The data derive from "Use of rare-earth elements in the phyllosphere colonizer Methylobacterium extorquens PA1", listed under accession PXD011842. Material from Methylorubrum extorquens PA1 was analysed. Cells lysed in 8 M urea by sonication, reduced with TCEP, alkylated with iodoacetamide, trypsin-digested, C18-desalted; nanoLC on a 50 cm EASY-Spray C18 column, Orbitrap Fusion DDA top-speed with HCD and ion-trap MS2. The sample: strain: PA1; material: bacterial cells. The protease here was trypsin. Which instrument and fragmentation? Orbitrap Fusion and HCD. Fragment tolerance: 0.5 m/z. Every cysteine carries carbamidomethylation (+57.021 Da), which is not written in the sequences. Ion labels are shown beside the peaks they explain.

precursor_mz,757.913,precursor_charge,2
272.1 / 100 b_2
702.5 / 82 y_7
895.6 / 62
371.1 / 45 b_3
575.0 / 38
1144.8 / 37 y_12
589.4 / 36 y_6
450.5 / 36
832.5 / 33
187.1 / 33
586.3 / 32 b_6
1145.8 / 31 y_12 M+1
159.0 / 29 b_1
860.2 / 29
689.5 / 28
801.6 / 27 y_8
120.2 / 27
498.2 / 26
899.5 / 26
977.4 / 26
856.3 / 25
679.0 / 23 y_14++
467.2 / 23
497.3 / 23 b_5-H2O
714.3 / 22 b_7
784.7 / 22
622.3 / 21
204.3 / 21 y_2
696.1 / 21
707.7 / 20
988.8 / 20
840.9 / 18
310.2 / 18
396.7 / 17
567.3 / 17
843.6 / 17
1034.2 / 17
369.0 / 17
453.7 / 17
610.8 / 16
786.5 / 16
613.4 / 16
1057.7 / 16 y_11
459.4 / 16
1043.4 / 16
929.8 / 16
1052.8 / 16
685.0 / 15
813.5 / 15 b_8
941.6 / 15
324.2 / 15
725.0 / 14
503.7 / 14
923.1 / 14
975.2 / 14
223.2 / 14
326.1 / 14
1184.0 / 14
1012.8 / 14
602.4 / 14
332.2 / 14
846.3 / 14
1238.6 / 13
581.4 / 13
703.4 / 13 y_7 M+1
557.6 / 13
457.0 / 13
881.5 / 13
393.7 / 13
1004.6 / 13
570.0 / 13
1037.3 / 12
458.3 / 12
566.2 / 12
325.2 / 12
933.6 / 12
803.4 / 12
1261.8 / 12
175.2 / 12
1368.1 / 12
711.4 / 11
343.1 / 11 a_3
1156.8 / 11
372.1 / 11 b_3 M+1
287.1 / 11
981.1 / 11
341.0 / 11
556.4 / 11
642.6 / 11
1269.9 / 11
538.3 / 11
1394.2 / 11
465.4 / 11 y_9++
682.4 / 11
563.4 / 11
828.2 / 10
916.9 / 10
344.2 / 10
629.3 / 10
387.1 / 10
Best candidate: (+43.01)-DLVSGAQVLSGQLGK 0.90
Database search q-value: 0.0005
Protein: Helix-turn-helix transcriptional regulator (BK022_13645, A0A1S1P4R0)
Location: 15-29
Taxon: Methylorubrum extorquens
Neutral mass: 1513.811 Da
Order not shown by the fragments: G5-A6, S10-L13, G14-K15